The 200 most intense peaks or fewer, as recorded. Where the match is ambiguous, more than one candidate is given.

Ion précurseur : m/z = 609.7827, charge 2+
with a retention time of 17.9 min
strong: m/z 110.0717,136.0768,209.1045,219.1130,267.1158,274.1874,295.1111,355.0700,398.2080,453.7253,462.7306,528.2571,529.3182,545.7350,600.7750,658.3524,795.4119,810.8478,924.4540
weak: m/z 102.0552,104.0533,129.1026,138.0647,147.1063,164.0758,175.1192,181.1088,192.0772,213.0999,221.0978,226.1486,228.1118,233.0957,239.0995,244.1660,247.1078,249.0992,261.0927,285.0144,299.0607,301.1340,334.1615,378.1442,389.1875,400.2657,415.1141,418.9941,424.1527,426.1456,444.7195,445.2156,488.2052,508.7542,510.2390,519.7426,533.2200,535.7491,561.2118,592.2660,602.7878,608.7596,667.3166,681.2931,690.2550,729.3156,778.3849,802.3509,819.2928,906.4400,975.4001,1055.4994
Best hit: YMEHEERPK
Chance of being right: 99%
Modifications: none; Calculated monoisotopic mass: 1217.5499 Da; Explained intensity: 63%; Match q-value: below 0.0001; Observed mass: 1217.551 Da; Order not fixed by the main ion series: P8-K9
Peak labels:
244.1660: y2
400.2657: y3
658.3524: y5
795.4119: y6
398.2080: y6++
924.4540: y7
462.7306: y7++
1055.4994: y8
528.2571: y8++
295.1111: b2
424.1527: b3
561.2118: b4
690.2550: b5
819.2928: b6
975.4001: b7
488.2052: b7++
129.1026: y1-H2O
778.3849: y6-NH3
906.4400: y7-H2O
453.7253: y7-H2O++
519.7426: y8-NH3++
267.1158: a2
533.2200: a4
600.7750: precursor-H2O++
233.0957: internal-ME-CO
261.0927: internal-ME
102.0552: immonium E
104.0533: immonium M
110.0717: immonium H
136.0768: immonium Y

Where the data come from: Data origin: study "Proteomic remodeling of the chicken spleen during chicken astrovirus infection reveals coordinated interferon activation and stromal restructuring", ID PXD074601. Species sampled: Gallus gallus. Sample conditions: strain: specific-pathogen-free White Leghorn; material: spleen; time: 4 days post-infection. Proteins were proteolysed with trypsin. Note that the instrument was Q Exactive.